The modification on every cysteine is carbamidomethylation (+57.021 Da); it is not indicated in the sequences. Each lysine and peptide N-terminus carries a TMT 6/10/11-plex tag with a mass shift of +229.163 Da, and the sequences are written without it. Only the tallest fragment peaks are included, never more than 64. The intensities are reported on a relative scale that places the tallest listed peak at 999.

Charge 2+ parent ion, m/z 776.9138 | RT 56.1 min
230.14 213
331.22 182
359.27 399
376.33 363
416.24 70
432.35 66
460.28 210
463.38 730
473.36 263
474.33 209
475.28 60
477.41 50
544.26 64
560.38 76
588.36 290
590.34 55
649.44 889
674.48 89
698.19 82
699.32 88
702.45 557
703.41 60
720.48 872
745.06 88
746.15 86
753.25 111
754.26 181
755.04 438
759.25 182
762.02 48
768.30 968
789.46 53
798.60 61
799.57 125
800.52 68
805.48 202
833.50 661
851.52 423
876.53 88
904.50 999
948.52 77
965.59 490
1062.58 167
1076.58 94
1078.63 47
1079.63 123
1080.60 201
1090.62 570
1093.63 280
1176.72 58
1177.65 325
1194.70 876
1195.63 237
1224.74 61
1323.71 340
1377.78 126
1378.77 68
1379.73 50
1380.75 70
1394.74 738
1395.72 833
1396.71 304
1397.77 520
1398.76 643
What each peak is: b6 = 904.50, precursor-H2O++ = 768.30, y3 = 649.44, y8 = 1194.70, y4 = 720.48, y2 = 463.38, b5 = 833.50, b7 = 1090.62, b4 = 702.45, y6 = 965.59, y5 = 851.52, b1 = 359.27, y1 = 376.33, b8 = 1177.65, b3 = 588.36, y7 = 1093.63, y8 13C = 1195.63, b2 = 460.28, a5 = 805.48, a1 = 331.22, a7 = 1062.58, y7-NH3 = 1076.58, a6 = 876.53, y6-NH3 = 948.52, a3 = 560.38, a2 = 432.35, y8-H2O = 1176.72
First choice: ETQNMAWSK, probability 0.99
Modified residues: only the fixed ones
Calculated mass: 1551.8121 Da
Explained intensity: 62%
Bonds covered: 8 of 8
Residues whose order the peaks leave open: none

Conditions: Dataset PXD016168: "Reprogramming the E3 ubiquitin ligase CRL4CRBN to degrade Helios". In terms of species, the sample is from Homo sapiens. Recorded for this sample: run type: fraction series; strain: Jurkat; material: cells; health: T-cell acute lymphoblastic leukemia cell line; time: 4 hours; tmt channels: vehicle (DMSO) x3, ALV1 1 µM, ALV2 1 µM; fraction: 22. The proteins underwent trypsin digestion. Fragmentation was carried out by CID, with Orbitrap Fusion Lumos as the instrument. The fragment scans are low resolution (about ±0.5 m/z).